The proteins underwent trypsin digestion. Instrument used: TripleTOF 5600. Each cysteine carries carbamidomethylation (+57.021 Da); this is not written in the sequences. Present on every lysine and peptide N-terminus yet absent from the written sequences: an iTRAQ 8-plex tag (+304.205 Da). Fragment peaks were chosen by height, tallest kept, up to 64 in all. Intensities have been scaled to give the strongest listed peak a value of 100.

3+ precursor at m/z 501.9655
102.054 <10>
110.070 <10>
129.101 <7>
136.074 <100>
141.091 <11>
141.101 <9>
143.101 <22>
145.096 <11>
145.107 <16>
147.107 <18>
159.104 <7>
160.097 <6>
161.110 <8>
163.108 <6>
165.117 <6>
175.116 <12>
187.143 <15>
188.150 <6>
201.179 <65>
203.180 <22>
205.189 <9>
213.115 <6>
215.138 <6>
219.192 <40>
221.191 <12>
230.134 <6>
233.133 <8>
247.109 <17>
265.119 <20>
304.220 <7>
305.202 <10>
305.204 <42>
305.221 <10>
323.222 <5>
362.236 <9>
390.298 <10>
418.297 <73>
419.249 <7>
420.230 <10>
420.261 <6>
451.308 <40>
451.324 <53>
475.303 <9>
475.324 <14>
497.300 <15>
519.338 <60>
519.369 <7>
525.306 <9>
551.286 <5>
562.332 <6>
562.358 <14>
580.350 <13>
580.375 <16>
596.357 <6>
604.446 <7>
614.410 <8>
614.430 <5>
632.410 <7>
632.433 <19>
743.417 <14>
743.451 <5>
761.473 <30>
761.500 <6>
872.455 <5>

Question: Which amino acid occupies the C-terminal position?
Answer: Lysine (K)

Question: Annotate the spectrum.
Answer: Y immonium (136.074); b1 (418.297); b2 (519.338); y1 (451.324); b4 (761.473); b3 (632.433); y3 (743.417); y2-18 (562.358); y2 (580.350); a1 (390.298); E immonium (102.054); b3-18 (614.410); b4-18 (743.451); y4 (872.455)

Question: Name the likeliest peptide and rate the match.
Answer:
* ITIEYEK, 99%

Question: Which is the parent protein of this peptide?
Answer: Bet v I/Major latex protein domain-containing protein (Ahy_B07g088139, A0A444YDS6), residues 117 to 123.

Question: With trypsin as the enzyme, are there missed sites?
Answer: There are none.